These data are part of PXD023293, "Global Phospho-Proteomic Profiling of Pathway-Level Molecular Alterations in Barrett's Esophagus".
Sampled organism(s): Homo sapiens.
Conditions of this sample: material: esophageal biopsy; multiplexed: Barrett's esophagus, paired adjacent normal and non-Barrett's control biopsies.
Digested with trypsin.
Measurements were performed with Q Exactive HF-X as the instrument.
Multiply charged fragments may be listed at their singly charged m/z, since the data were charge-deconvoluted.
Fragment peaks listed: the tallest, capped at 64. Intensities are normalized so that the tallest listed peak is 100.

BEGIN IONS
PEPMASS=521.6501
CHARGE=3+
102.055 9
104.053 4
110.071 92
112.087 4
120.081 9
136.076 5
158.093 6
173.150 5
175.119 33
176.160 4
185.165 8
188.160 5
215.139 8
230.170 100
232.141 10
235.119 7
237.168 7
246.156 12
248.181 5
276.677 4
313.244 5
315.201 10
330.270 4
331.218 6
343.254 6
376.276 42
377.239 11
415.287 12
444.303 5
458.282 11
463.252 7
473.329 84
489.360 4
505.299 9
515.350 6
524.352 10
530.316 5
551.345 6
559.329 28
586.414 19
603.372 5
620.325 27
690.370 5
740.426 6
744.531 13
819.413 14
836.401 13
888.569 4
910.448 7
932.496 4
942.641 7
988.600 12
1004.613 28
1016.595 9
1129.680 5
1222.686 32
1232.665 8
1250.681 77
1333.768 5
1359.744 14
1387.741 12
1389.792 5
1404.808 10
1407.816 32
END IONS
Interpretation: [TMT6plex]-TIDMELVK[TMT6plex]R
How sure: very high, 99%
PTMs: a TMT 6/10/11-plex tag on the N-terminus and a TMT 6/10/11-plex tag on K8; Elemental formula: C63[13C]8H125N15[15N]2O19S; Monoisotopic mass: 1561.9267 Da; Precursor mass error: +1.1 ppm; Share of listed intensity explained: 27%; Cleavages seen: 7 of 8; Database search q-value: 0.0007; From protein: Transforming growth factor beta-1 proprotein (TGFB1, P01137); Measured neutral mass: 1561.928 Da
What each peak is: 102.055 -> imm E, 104.053 -> imm M, 112.087 -> imm R-NH3, 158.093 -> y1-NH3, 175.119 -> y1, 230.170 -> whole tag, 331.218 -> b1, 444.303 -> b2, 515.350 -> y2-NH3, 559.329 -> b3, 690.370 -> b4, 744.531 -> y4, 819.413 -> b5, 932.496 -> b6, 1004.613 -> y6